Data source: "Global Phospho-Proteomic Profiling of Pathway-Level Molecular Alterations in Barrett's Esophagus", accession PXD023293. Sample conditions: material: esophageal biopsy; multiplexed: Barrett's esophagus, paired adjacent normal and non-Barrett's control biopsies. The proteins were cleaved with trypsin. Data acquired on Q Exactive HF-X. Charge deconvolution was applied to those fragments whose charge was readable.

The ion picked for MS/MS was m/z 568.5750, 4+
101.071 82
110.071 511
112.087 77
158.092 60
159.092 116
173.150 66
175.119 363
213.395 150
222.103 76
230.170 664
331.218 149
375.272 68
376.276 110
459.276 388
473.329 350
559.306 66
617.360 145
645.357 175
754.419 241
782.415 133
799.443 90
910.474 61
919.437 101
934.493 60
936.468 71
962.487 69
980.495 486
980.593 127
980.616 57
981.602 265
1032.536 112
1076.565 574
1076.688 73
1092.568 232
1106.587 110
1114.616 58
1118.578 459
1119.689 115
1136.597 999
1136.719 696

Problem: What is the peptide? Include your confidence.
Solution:
- (tmt)-TQWHQQSQSTK(tmt)PK(tmt)	very high

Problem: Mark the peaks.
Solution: 230.170 -> cleaved tag, 110.071 -> imm H, 459.276 -> b(2), 473.329 -> y(2), 754.419 -> a(4), 645.357 -> b(3), 331.218 -> b(1), 617.360 -> a(3), 782.415 -> b(4), 159.092 -> imm W, 376.276 -> y(1), 101.071 -> imm Q, 910.474 -> b(5)

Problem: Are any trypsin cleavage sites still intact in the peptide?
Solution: None.